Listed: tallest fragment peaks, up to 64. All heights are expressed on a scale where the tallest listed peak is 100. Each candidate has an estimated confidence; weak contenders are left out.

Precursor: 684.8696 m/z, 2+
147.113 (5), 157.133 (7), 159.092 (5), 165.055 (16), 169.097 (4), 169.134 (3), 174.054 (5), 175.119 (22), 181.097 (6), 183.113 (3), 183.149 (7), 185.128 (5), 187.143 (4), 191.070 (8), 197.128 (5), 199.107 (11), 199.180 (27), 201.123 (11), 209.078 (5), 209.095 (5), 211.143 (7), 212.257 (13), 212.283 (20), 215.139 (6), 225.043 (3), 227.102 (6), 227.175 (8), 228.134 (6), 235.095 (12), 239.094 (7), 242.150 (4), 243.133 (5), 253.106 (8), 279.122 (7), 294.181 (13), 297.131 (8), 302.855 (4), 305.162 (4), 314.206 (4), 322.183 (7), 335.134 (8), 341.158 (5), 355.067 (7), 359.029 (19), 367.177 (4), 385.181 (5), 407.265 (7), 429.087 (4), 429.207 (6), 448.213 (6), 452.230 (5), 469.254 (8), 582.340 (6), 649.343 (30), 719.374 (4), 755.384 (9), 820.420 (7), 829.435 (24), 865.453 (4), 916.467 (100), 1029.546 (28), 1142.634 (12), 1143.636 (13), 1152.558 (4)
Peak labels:
175.119  y1 +R
469.254  y3 +FF
582.340  y4 +L
829.435  y6 +GW[Trp->Kynurenin]
916.467  y7 +S
1029.546  y8 +I
1142.634  y9 +L
227.102  b2 +EP
305.162  y2-NH3
452.230  y3-NH3
755.384  y5-NH3
199.107  a2
314.206  internal-LIS
335.134  internal-SGW[Trp->Kynurenin]
159.092  imm(W)
1143.636  y9 iso1
Peptide call: EPLISGW[Trp->Kynurenin]LFFR
Match confidence: 90%
Modifications: oxidation to kynurenine on W7 | Molecular formula: C67H97N15O16 | Bond coverage: 7 of 10 | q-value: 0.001 | Observed mass: 1367.725 Da | Stretches of unproven order: E1-P2, G6-W7

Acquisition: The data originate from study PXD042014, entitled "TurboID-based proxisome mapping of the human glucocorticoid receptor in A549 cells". Taxon: Homo sapiens. Sample details: strain: A549; material: cells; extract: streptavidin pull-down of biotinylated proteins. Digestion of the proteins employed trypsin. Mass spectrometer Q Exactive HF, fragmentation HCD.